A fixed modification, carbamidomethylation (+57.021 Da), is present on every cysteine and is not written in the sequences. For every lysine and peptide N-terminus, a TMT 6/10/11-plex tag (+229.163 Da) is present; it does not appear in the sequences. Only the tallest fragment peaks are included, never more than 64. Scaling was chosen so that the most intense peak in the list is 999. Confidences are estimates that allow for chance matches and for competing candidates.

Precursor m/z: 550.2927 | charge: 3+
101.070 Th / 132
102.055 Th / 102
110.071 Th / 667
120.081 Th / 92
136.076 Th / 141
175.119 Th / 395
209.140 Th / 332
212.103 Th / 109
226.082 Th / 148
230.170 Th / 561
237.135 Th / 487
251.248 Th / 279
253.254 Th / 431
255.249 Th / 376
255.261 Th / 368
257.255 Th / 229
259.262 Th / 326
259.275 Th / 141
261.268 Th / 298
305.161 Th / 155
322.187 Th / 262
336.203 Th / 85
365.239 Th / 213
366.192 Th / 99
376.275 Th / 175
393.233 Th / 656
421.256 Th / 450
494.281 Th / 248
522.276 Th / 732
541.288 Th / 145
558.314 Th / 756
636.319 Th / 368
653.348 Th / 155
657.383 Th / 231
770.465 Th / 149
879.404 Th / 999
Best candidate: YENQDLVHVFR (99%)
Modified residues: only the fixed ones
Molecular formula: C72[13C]4H114N19[15N]O21
Monoisotopic mass: 1647.8572 Da
Precursor error: -0.6 ppm
Explained intensity: 73%
Backbone bonds with an ion: 9 of 10
Protein: Protein NDRG3 (MGAL_10B060795, A0A8B6D3I7)
Protein's organism: Mytilus galloprovincialis
Residues whose order the peaks leave open: Q4-D5
Annotated peaks: y1 = 175.119; y2 = 322.187; y3 = 421.256; y4 = 558.314; y5 = 657.383; y6 = 770.465; b1 = 393.233; b2 = 522.276; b3 = 636.319; b5 = 879.404; y2-17 = 305.161; y4-17 = 541.288; a1 = 365.239; a2 = 494.281; int(VH-28) = 209.140; int(VH) = 237.135; int(VHV) = 336.203; imm Q = 101.070; imm E = 102.055; imm H = 110.071; imm F = 120.081; imm Y = 136.076; cleaved tag = 230.170

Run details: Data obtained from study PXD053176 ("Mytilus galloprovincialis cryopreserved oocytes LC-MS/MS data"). Organism: Mytilus galloprovincialis. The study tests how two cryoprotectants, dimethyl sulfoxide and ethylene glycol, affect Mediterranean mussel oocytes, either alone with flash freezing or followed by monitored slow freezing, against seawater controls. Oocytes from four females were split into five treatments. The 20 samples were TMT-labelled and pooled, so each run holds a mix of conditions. Digestion: trypsin. The peptides were measured on LTQ Orbitrap Elite.